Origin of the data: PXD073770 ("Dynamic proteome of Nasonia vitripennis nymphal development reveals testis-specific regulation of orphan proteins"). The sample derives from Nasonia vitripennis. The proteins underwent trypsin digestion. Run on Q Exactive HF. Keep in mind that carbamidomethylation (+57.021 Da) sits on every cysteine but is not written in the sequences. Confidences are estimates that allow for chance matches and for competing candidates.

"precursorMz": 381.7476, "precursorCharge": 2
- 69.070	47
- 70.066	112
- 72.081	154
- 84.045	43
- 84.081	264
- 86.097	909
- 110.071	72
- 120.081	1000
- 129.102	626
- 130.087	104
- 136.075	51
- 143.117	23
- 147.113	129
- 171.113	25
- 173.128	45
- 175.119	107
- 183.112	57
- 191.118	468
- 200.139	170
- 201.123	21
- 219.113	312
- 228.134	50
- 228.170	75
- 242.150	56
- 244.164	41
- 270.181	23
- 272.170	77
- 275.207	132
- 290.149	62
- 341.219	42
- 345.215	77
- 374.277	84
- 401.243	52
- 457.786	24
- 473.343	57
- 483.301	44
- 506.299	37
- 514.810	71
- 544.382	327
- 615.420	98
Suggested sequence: FAAVVKK
Confidence: 99%
Molecular formula: C37H63N9O8; Precursor mass error: +0.9 ppm; Share of listed intensity explained: 66%; Bonds covered: 6 of 6; Neutral mass: 761.481 Da; Stretches of unproven order: none
Peak labels:
immonium V: 72.081
immonium K-NH3: 84.081
immonium F: 120.081
y1-H2O: 129.102
y1-NH3: 130.087
internal AV-CO: 143.117
y1: 147.113
internal AV: 171.113
a2: 191.118
b2: 219.113
internal VK: 228.170
internal AAV: 242.150
internal AVV: 270.181
y2: 275.207
b3: 290.149
internal AAVV: 341.219
y3: 374.277
y4: 473.343
y5: 544.382
y6: 615.420